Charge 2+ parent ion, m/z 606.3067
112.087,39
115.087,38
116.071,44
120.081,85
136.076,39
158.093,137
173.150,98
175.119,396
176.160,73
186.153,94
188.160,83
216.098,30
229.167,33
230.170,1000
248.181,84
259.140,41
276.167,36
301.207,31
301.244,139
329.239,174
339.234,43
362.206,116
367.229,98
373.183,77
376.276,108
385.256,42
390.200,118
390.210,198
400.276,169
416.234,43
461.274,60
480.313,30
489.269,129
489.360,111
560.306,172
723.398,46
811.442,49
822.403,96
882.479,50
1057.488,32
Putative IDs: {"(tmt)-C(cam)VAFDNTR": 0.99}
Error: +1.7 ppm
Matched intensity: 60%
Protein's organism: Emiliania huxleyi
Matched peaks:
112.087,39 "imm R-NH3"
115.087,38 "?"
116.071,44 "?"
120.081,85 "imm F"
136.076,39 "?"
158.093,137 "y(1)-NH3"
173.150,98 "?"
175.119,396 "y(1)"
176.160,73 "?"
186.153,94 "?"
188.160,83 "?"
216.098,30 "?"
229.167,33 "?"
230.170,1000 "tag ion"
248.181,84 "?"
259.140,41 "y(2)-NH3"
276.167,36 "y(2)"
301.207,31 "?"
301.244,139 "?"
329.239,174 "?"
339.234,43 "?"
362.206,116 "a(1)"
367.229,98 "?"
373.183,77 "y(3)-NH3"
376.276,108 "?"
385.256,42 "?"
390.200,118 "b(1)"
390.210,198 "y(3)"
400.276,169 "?"
416.234,43 "?"
461.274,60 "a(2)"
480.313,30 "?"
489.269,129 "b(2)"
489.360,111 "?"
560.306,172 "b(3)"
723.398,46 "?"
811.442,49 "?"
822.403,96 "b(5)"
882.479,50 "?"
1057.488,32 "?"

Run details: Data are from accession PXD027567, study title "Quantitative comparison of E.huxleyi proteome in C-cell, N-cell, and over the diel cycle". Taxon: Emiliania huxleyi. The peptides come from proteins digested with trypsin. The measurements used Q Exactive HF as the mass spectrometer and HCD for fragmentation.